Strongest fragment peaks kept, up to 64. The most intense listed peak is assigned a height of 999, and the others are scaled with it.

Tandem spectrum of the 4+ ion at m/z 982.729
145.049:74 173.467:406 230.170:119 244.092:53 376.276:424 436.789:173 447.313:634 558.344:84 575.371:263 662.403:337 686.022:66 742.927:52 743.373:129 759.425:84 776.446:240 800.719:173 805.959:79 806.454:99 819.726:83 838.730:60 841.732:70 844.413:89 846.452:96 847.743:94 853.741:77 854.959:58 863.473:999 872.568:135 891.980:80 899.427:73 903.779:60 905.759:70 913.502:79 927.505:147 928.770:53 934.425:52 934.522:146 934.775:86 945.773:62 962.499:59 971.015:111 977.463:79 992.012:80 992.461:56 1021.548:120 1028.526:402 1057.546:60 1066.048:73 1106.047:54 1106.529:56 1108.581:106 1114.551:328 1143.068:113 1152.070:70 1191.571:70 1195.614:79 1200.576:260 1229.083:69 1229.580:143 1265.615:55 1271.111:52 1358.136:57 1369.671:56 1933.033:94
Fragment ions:
ion	m/z
y1+ +K[TMT6plex]	376.276
y2+ +A	447.313
y3+ +Q	575.371
y4+ +S	662.403
y5+ +N	776.446
y6+ +S	863.473
y7+ +A	934.522
y8+ +S	1021.548
y9+ +S	1108.581
y10+ +S	1195.614
y12+ +SS	1369.671
b3+ +[TMT6plex]-RK[TMT6plex]E	872.568
b3++	436.789
b10++	805.959
b12++ +DG	891.980
b13++ +A	927.505
b14++ +S	971.015
b15++ +D	1028.526
b15+++	686.022
b17++ +GD	1114.551
b17+++	743.373
b18++ +G	1143.068
b19++ +N[Deamidated]	1200.576
b19+++	800.719
b20++ +G	1229.083
b20+++	819.726
y3-NH3+	558.344
y5-NH3+	759.425
y6-NH3+	846.452
y11-NH3+	1265.615
b11-NH3++	854.959
b14-NH3++	962.499
b17-NH3++	1106.047
b19-H2O++	1191.571
b21-NH3++	1271.111
b23-NH3++	1358.136
QD internal	244.092
intact tag	230.170
b10++ iso1	806.454
b20++ iso1	1229.580
Candidate: [TMT6plex]-RK[TMT6plex]EPPSQNSQDGASDGDGN[Deamidated]GTSSSSSASNSQAK[TMT6plex] as its M+1 isotope - 90%
Modified residues: a TMT 6/10/11-plex tag on the N-terminus, a TMT 6/10/11-plex tag on K2, deamidation on N19 and a TMT 6/10/11-plex tag on K33

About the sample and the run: The sample was obtained from Thermochaetoides thermophila. Conditions of this sample: strain: CGMCC 3.17990; material: mycelium; medium: CCM medium; time: 3 days growth; temperature: 30, 50 and 55 °C mixed in one TMT set; fraction: 2. Peptides were produced with trypsin as the protease. Instrument: Q Exactive Plus, HCD.